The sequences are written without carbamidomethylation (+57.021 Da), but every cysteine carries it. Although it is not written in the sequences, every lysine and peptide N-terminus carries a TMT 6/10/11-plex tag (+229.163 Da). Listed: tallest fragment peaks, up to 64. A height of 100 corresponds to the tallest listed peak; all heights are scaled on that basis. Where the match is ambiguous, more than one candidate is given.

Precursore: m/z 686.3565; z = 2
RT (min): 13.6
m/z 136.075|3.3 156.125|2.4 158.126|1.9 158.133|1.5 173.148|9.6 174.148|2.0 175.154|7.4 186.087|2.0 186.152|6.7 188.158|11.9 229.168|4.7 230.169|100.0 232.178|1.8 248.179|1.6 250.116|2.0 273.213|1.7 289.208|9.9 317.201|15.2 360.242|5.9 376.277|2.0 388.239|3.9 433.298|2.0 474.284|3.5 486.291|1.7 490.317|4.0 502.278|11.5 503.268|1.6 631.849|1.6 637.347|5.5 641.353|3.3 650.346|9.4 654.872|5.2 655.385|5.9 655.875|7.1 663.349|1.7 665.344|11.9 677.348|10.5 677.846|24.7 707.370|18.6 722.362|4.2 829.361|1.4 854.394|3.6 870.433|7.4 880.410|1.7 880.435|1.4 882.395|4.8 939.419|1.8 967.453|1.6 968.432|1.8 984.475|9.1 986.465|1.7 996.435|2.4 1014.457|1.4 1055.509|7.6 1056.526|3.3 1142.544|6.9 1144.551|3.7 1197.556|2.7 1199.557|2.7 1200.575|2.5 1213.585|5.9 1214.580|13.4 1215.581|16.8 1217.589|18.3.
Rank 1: SANYGCGGK
Confidence: very high, 99%
Calculated monoisotopic mass: 1370.7018 Da
Error: -2.5 ppm
Matched intensity: 62%
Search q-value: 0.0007
Order not fixed by the main ion series: none
Explained peaks:
m/z 136.075|3.3 [imm Y] 156.125|2.4 [unassigned] 158.126|1.9 [unassigned] 158.133|1.5 [unassigned] 173.148|9.6 [unassigned] 174.148|2.0 [unassigned] 175.154|7.4 [unassigned] 186.087|2.0 [unassigned] 186.152|6.7 [unassigned] 188.158|11.9 [unassigned] 229.168|4.7 [unassigned] 230.169|100.0 [intact tag] 232.178|1.8 [unassigned] 248.179|1.6 [unassigned] 250.116|2.0 [unassigned] 273.213|1.7 [unassigned] 289.208|9.9 [a1] 317.201|15.2 [b1] 360.242|5.9 [a2] 376.277|2.0 [y1] 388.239|3.9 [b2] 433.298|2.0 [y2] 474.284|3.5 [a3] 486.291|1.7 [unassigned] 490.317|4.0 [y3] 502.278|11.5 [b3] 503.268|1.6 [unassigned] 631.849|1.6 [unassigned] 637.347|5.5 [a4] 641.353|3.3 [unassigned] 650.346|9.4 [y4] 654.872|5.2 [unassigned] 655.385|5.9 [unassigned] 655.875|7.1 [unassigned] 663.349|1.7 [unassigned] 665.344|11.9 [b4] 677.348|10.5 [precursor-H2O++] 677.846|24.7 [precursor-NH3++] 707.370|18.6 [y5] 722.362|4.2 [b5] 829.361|1.4 [unassigned] 854.394|3.6 [unassigned] 870.433|7.4 [y6] 880.410|1.7 [unassigned] 880.435|1.4 [unassigned] 882.395|4.8 [b6] 939.419|1.8 [b7] 967.453|1.6 [y7-NH3] 968.432|1.8 [unassigned] 984.475|9.1 [y7] 986.465|1.7 [unassigned] 996.435|2.4 [b8] 1014.457|1.4 [unassigned] 1055.509|7.6 [y8] 1056.526|3.3 [unassigned] 1142.544|6.9 [unassigned] 1144.551|3.7 [unassigned] 1197.556|2.7 [unassigned] 1199.557|2.7 [unassigned] 1200.575|2.5 [unassigned] 1213.585|5.9 [unassigned] 1214.580|13.4 [unassigned] 1215.581|16.8 [unassigned] 1217.589|18.3 [unassigned].

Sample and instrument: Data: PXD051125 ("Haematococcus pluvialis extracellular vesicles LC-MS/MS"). Recorded for this sample: organism: Haematococcus pluvialis; material: extracellular vesicles from culture medium; treatment: high light (350 µmol/m2/s) and sodium acetate (45 mM) stress; extract: exosome protein extraction kit, tryptic peptides; method: TMT labelling, HPLC fractionation, LC-MS/MS. The peptides result from digestion with trypsin.